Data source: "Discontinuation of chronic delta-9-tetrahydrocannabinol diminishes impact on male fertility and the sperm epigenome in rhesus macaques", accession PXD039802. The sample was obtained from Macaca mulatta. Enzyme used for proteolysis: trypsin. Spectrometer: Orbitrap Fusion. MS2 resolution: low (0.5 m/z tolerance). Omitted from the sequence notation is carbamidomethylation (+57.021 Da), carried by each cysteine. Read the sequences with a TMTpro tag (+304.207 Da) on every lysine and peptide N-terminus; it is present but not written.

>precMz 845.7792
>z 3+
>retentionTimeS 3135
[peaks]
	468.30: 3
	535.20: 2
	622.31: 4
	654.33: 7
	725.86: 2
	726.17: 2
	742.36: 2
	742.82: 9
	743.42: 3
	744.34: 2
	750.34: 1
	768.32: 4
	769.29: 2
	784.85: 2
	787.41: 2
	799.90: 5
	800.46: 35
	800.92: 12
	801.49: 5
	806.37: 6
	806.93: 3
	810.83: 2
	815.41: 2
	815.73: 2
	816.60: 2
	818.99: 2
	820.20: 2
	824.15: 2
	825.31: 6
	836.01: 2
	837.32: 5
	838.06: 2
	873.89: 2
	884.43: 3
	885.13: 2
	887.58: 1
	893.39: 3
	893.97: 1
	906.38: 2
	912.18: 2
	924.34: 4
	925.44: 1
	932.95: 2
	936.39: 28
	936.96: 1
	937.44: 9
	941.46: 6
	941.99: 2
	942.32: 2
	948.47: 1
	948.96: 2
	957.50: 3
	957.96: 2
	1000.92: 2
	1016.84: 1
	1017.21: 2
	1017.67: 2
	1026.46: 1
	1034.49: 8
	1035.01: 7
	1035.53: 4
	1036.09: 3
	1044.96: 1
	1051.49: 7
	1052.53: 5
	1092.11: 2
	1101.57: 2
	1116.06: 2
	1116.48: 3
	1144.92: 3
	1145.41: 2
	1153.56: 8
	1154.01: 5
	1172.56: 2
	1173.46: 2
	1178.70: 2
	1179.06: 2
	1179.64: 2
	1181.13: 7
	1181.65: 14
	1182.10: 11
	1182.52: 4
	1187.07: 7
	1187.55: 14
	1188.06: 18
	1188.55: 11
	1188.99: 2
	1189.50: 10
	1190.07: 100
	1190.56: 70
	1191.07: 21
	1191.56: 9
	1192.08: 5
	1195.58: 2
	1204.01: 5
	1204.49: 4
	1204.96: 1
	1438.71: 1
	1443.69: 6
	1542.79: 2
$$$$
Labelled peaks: 468.30: b1; 535.20: y4; 622.31: y5; 654.33: b3; 742.36: y10++; 768.32: b4; 769.29: b4 M+1; 800.46: b9++; 806.37: y11++; 825.31: b5; 837.32: y7; 906.38: b6-H2O; 924.34: b6; 925.44: b6 M+1; 936.39: y8; 941.46: y14++; 957.50: b12++; 1034.49: y16++ or b7-H2O; 1051.49: y9; 1181.13: b16++
Best candidate: YGENGVQKDVSQSSICR (99%)
PTMs: only the fixed ones
Calculated monoisotopic mass: 2534.3044 Da
Precursor mass error: +4.5 ppm
Share of listed intensity explained: 23%
Bond coverage: 12 of 16
Protein match: Semenogelin II (A0A5F8AN13)
Measured neutral mass: 2534.316 Da